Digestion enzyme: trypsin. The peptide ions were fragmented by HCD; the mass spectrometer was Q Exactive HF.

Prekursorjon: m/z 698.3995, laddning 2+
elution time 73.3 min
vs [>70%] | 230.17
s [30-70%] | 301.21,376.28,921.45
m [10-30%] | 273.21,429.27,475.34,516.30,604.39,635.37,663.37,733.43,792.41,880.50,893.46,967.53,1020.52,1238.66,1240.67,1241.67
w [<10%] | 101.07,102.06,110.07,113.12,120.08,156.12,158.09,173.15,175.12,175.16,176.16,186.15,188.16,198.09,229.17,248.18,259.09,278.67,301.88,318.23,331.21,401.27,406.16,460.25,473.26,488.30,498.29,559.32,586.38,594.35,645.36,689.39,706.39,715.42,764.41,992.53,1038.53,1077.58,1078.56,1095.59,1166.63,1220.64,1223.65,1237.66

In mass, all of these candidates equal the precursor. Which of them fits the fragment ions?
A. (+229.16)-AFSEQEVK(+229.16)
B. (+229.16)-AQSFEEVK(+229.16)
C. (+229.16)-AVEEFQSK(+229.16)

Choice B ((+229.16)-AQSFEEVK(+229.16)). Number of matched b and y ions: 8 for A, 14 for B and 4 for C.

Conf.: confident
What each peak is: 230.17: cleaved tag, 376.28: y1, 921.45: b6, 301.21: b1, 429.27: b2, 792.41: b5, 475.34: y2, 273.21: a1, 516.30: b3, 604.39: y3, 967.53: y6, 1020.52: b7, 663.37: b4, 893.46: a6, 880.50: y5, 635.37: a4, 733.43: y4, 488.30: a3, 401.27: a2, 1095.59: y7, 120.08: F immonium, 764.41: a5, 101.07: Q immonium, 1078.56: y7-NH3, 992.53: a7, 689.39: p-H2O²⁺, 586.38: y3-H2O, 645.36: b4-H2O, 715.42: y4-H2O, 498.29: b3-H2O, 1077.58: y7-H2O, 406.16: int. FEE, 259.09: int. EE, 102.06: E immonium